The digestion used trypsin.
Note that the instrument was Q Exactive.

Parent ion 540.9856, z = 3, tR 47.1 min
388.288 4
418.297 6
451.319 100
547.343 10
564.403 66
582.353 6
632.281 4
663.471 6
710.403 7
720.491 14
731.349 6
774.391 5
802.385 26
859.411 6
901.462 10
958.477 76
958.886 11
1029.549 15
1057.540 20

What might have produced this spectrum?
DMRQTVAVGVIK[TMTpro]
Reliability: confident, 99%

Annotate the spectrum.
451.319 → y1 +K[TMTpro]
564.403 → y2 +I
663.471 → y3 +V
720.491 → y4 +G
632.281 → b5
731.349 → b6 +V
802.385 → b7 +A
901.462 → b8 +V
958.477 → b9 +G
1057.540 → b10 +V
774.391 → a7
1029.549 → a10

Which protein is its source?
Elongation factor 1-alpha 1 (EEF1A1, P68104), residues 428 to 439; number of other genes with the same peptide: 2.

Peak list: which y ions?
y1, y2, y3 and y4.

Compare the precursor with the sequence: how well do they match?
The calculated m/z equals 540.9857; accordingly, the error equals -0.2 ppm.

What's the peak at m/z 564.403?
The signal at m/z 564.403 is annotated y2: the last 2 residues (IK), charge 1+.